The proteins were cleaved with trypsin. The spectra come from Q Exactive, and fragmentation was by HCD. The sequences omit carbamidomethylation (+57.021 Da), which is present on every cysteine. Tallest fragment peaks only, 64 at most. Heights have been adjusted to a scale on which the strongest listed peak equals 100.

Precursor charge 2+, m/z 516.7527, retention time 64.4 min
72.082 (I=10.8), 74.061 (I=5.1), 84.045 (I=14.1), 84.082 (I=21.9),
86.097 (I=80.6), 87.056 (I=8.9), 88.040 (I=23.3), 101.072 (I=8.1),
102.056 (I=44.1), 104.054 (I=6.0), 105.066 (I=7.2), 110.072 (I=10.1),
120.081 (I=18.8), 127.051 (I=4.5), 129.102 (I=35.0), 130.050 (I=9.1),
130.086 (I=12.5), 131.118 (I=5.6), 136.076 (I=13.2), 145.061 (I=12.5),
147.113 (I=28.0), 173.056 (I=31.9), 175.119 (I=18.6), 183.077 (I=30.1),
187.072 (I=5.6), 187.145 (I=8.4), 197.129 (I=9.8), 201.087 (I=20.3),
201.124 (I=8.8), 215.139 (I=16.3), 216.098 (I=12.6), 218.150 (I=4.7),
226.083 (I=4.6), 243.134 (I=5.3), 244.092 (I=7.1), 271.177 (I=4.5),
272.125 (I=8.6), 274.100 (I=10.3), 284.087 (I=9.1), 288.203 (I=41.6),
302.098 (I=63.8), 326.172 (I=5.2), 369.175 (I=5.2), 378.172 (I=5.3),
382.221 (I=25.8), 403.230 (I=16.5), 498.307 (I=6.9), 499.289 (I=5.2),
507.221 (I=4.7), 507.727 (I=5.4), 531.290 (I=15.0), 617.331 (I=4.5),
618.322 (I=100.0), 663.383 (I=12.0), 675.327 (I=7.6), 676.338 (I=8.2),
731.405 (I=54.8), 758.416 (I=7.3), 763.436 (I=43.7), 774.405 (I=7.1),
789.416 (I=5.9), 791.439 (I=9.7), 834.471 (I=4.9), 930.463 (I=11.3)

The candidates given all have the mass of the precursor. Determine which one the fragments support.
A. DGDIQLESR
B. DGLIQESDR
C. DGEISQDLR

C fits best.

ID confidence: near certain
Fragment ions:
* 84.045 = imm. E-H2O
* 86.097 = imm. L/I
* 88.040 = a1
* 101.072 = imm. Q
* 102.056 = imm. E
* 145.061 = a2
* 173.056 = b2
* 175.119 = y1
* 187.072 = internal-GE
* 201.124 = internal-IS
* 215.139 = internal-EI-CO
* 216.098 = internal-SQ
* 243.134 = internal-EI
* 244.092 = internal-QD
* 271.177 = y2-NH3
* 274.100 = a3
* 284.087 = b3-H2O
* 288.203 = y2
* 302.098 = b3
* 403.230 = y3
* 531.290 = y4
* 618.322 = y5
* 731.405 = y6